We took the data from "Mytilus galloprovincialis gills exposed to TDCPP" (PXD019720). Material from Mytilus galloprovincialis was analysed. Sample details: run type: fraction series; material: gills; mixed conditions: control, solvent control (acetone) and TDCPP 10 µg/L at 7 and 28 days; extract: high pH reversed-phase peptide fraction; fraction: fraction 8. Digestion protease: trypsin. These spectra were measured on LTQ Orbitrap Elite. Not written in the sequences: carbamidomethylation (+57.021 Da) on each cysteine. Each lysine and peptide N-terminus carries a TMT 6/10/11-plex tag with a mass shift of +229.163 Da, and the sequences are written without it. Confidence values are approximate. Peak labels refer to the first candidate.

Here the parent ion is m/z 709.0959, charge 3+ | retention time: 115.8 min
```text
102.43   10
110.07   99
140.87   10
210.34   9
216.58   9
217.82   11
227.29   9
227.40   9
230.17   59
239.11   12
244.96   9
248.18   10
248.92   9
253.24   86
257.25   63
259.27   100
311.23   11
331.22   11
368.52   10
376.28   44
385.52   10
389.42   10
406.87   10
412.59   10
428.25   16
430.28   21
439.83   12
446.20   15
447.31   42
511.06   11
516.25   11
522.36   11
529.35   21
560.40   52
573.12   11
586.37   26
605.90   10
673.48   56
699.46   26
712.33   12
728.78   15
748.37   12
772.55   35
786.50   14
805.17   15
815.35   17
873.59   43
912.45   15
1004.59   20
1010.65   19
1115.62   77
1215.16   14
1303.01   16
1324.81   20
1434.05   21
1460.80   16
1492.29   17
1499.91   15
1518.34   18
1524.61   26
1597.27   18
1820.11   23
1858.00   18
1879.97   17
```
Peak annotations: Imm-H at 110.07 | tag ion at 230.17 | b(1) at 331.22 | y(1) at 376.28 | b(2) at 430.28 | y(2) at 447.31 | b(3) at 529.35 | y(3) at 560.40 | b(4) at 586.37 | y(4) at 673.48 | b(5) at 699.46 | y(5) at 772.55 | b(6) at 786.50 | y(6) at 873.59 | y(7) at 1010.65 | b(10) at 1115.62
Rank 1: TVVGISSGGQHTVLLAK (prob. 99%)
Modified residues: only the fixed ones
Calculated monoisotopic mass: 2124.2672 Da
Precursor mass error: -0.6 ppm
Intensity explained: 43%
Cleavages seen: 13 of 16
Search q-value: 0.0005
Organism: Mytilus galloprovincialis
Measured neutral mass: 2124.266 Da